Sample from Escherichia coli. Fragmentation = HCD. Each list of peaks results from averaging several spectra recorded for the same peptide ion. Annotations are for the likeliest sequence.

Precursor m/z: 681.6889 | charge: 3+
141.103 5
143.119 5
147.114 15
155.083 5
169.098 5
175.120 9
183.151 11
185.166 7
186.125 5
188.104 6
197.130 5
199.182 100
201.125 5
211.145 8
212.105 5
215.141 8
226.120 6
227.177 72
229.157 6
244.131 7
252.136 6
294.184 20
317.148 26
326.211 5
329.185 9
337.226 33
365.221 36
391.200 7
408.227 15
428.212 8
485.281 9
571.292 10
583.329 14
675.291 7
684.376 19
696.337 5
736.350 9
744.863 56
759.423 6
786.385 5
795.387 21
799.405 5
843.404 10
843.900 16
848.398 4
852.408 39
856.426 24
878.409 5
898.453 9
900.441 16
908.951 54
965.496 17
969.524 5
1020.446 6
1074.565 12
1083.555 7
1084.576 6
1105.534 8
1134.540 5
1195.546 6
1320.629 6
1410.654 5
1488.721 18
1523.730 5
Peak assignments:
147.114,y1 +K
294.184,y2 +F
408.227,y3 +N
571.292,y4 +Y
684.376,y5 +L
878.409,y7 +GD(na)
1105.534,y10 +GGI
1320.629,y12 +SQ
696.337,y13++ +A
1488.721,y14 +P
744.863,y14++
795.387,y15++ +T
852.408,y16++ +N
908.951,y17++ +I
965.496,y18++ +L
227.177,b2 +IL
391.200,y3-NH3
736.350,y14-NH3++
786.385,y15-H2O++
843.404,y16-H2O++
843.900,y16-NH3++
900.441,y17-NH3++
199.182,a2
141.103,internal PA-CO
169.098,internal PA
329.185,internal INT
Peptide matches: {"ILINTPASQGGIGDLYNFK, carrying a sodium ion in place of a proton (+21.982 Da) at an undetermined site": "99%"}
Source protein: Bifunctional aldehyde-alcohol dehydrogenase AdhE (adhE, P0A9Q7)